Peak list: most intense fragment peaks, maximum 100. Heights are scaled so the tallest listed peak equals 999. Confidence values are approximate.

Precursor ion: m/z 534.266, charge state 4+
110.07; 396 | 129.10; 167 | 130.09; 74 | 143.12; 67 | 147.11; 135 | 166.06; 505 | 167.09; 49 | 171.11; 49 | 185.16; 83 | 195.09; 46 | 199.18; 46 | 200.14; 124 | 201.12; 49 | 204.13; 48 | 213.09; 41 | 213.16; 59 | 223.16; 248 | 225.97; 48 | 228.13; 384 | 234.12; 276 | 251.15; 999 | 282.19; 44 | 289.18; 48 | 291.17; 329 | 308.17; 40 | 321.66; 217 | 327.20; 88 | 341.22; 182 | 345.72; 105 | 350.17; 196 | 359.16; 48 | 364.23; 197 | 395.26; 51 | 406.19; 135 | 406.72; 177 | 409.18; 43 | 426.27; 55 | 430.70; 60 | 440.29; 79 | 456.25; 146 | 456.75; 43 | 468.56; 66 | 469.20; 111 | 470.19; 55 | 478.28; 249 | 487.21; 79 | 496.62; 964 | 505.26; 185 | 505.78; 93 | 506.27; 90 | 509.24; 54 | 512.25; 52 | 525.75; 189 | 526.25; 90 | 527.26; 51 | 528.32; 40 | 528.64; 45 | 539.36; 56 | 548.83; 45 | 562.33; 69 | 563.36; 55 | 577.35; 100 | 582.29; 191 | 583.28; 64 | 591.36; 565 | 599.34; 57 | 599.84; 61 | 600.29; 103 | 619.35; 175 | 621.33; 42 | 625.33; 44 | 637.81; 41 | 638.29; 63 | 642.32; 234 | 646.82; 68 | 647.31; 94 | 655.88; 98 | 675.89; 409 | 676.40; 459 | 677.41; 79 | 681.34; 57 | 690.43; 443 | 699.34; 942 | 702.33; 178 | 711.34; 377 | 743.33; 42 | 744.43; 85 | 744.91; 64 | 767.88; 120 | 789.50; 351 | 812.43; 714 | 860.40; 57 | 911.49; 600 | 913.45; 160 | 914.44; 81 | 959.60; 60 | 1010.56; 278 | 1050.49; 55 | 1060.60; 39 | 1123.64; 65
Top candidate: QTEQLIEEIHGLTDDAH[+57.0215]K (moderate, 65%) or QTEQLIEEIHGLTDD[+57.0215]AHK (very weak, 10%)
Positional isomers that this scan does not fully resolve.
Precursor neutral mass: 2133.035 Da
Fragment annotation, assuming the first:
147.11: y1
527.26: y4
743.33: y6
913.45: y8
1050.49: y9
525.75: y9++
582.29: y10++
646.82: y11++
711.34: y12++
767.88: y13++
512.25: y13+++
359.16: b3
487.21: b4
600.29: b5
129.10: y1-H2O
130.09: y1-NH3
509.24: y4-H2O
637.81: y11-H2O++
638.29: y11-NH3++
702.33: y12-H2O++
213.09: b2-NH3
469.20: b4-H2O
470.19: b4-NH3
583.28: b5-NH3
110.07: immonium H

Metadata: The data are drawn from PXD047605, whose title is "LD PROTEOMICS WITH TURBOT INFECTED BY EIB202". Sample from Scophthalmus maximus. Conditions of this sample: material: liver lipid droplets; time: 48 hours post-injection; treatment: PBS injection (control). For digestion, trypsin was used. Mass spectrometer: Q Exactive HF. Fragmentation method: HCD.